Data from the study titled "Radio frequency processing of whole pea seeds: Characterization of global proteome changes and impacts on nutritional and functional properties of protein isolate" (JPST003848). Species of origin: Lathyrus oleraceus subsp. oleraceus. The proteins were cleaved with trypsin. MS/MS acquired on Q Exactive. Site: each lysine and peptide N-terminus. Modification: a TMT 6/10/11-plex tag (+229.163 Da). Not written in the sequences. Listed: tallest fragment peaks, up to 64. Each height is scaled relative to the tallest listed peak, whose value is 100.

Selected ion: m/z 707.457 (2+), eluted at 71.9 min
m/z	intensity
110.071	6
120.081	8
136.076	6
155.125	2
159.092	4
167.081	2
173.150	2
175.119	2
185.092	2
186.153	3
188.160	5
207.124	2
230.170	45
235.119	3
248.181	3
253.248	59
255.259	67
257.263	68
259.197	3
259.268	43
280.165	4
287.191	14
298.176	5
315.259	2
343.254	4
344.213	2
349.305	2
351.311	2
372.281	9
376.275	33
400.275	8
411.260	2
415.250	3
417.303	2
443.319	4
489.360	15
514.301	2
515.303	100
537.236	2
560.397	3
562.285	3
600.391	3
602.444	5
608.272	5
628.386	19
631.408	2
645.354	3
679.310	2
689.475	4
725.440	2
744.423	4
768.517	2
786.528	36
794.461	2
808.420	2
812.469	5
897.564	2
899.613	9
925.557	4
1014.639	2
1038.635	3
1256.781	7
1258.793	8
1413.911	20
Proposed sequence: GIDIPSLLK (favoured); or GLDIPSLLK (outside chance)
The sequence fits with Ile and with Leu.
Peak assignments for the first candidate: 376.275 [y1]; 489.360 [y2]; 602.444 [y3]; 689.475 [y4]; 786.528 [y5]; 899.613 [y6]; 1014.639 [y7]; 287.191 [b1]; 400.275 [b2]; 515.303 [b3]; 628.386 [b4]; 725.440 [b5]; 812.469 [b6]; 925.557 [b7]; 1038.635 [b8]; 768.517 [y5-H2O]; 794.461 [b6-H2O]; 259.197 [a1]; 372.281 [a2]; 600.391 [a4]; 897.564 [a7]; 1413.911 [parent]; 280.165 [int. IPS-H2O]; 298.176 [int. IPS]; 411.260 [int. IPSL]; 230.170 [tag ion]